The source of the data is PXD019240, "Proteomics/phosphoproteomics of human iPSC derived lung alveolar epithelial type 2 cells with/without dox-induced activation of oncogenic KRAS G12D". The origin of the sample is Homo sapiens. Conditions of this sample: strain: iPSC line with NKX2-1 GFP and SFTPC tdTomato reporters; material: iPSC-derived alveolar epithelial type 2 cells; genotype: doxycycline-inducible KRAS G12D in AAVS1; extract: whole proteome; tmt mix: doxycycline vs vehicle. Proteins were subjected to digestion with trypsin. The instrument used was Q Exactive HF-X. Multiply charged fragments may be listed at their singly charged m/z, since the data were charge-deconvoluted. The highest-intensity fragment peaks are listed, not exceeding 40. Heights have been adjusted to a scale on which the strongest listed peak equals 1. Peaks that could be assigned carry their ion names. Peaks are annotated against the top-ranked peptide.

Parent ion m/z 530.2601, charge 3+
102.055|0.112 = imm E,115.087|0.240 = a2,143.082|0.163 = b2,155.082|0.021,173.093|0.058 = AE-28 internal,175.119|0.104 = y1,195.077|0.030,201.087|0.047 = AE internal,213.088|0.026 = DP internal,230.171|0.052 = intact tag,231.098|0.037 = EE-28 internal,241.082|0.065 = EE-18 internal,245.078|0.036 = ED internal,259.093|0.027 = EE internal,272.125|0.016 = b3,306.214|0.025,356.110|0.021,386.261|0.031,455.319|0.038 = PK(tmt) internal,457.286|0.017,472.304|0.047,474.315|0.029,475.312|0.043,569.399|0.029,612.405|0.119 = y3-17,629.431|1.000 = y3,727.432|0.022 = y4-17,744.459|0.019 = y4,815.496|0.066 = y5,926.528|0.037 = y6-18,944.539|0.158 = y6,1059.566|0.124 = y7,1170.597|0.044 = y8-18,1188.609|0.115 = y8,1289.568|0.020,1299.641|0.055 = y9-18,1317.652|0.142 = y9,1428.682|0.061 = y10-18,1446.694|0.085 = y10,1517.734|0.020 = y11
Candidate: AAEEEDEADPK(tmt)R, probability 99%
PTMs: a TMT 6/10/11-plex tag on K11; Chemical formula: C62[13C]4H106N17[15N]O27; Error: +0.3 ppm; Cleavages seen: 10 of 11; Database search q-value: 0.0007; Order not shown by the fragments: P10-K11